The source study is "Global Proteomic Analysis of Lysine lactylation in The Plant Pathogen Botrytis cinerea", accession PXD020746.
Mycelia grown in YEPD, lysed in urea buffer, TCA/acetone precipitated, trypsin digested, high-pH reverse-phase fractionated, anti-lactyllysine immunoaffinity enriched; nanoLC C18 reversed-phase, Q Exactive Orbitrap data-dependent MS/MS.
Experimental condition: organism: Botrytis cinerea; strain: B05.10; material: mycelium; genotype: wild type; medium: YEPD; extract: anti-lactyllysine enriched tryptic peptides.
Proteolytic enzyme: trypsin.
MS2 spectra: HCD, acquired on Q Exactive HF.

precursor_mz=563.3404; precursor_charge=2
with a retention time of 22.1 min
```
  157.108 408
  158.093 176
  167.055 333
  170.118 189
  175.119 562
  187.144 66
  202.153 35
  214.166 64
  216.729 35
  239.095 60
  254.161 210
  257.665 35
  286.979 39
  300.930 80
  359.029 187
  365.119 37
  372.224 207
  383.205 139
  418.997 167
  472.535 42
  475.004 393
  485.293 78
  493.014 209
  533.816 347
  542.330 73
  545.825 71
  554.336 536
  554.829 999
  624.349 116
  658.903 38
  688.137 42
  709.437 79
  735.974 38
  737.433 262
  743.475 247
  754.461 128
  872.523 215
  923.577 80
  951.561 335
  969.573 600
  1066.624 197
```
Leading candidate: RPEIQIK(hib)R
Posterior probability: 90%
Modifications: hydroxyisobutyrylation on K7 | Calculated mass: 1124.6666 Da | Backbone bonds with an ion: 6 of 7 | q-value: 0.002 | Residues whose order the peaks leave open: I4-Q5
Peak assignments:
| m/z | ion |
|---|---|
| 157.11 | y1-H2O |
| 158.09 | y1-NH3 |
| 175.12 | y1 |
| 254.16 | b2 |
| 372.22 | y2-NH3 |
| 383.21 | b3 |
| 485.29 | y7++ |
| 554.34 | prec-H2O++ |
| 554.83 | prec-NH3++ |
| 624.35 | b5 |
| 709.44 | a6 |
| 737.43 | b6 |
| 743.48 | y5 |
| 872.52 | y6 |
| 951.56 | b7 |
| 969.57 | y7 |